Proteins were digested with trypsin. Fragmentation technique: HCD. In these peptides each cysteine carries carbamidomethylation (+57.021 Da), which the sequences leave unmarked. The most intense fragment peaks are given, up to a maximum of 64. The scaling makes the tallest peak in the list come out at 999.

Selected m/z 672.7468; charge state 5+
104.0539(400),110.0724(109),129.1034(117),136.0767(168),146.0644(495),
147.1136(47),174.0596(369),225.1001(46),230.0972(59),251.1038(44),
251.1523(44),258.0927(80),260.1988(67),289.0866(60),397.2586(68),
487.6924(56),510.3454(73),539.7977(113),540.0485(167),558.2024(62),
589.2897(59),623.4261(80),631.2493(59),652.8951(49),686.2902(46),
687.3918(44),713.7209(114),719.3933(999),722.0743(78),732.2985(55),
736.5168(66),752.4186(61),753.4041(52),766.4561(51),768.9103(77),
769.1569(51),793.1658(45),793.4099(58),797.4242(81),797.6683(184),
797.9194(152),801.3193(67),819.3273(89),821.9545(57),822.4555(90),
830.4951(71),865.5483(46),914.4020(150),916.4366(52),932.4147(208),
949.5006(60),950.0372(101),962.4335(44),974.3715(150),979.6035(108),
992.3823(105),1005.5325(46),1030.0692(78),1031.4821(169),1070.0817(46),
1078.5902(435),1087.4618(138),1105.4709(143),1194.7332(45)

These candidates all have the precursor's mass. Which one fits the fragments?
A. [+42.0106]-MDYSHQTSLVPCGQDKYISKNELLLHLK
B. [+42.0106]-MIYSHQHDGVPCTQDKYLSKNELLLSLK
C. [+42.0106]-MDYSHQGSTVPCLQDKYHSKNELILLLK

A, sequence [+42.0106]-MDYSHQTSLVPCGQDKYISKNELLLHLK. For the b and y ions, the match counts are 18 for A, 3 for B and 4 for C.

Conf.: almost certain
Peak labels: y1 (147.1136), y2 (260.1988), y3 (397.2586), y4 (510.3454), y5 (623.4261), y6 (736.5168), y7 (865.5483), y8 (979.6035), y10 (1194.7332), y16²⁺ (950.0372), y17²⁺ (1030.0692), y18²⁺ (1078.5902), y18³⁺ (719.3933), y19³⁺ (752.4186), b1 (174.0596), b2 (289.0866), b8 (992.3823), b9 (1105.4709), y1-H2O (129.1034), y18-NH3²⁺ (1070.0817), b8-H2O (974.3715), b8-H2O²⁺ (487.6924), b9-H2O (1087.4618), a1 (146.0644), int. SH (225.1001), int. PC-CO (230.0972), int. YS (251.1038), int. LH (251.1523), int. PC (258.0927), int. PCGQD (558.2024), imm M (104.0539), imm H (110.0724), imm Y (136.0767)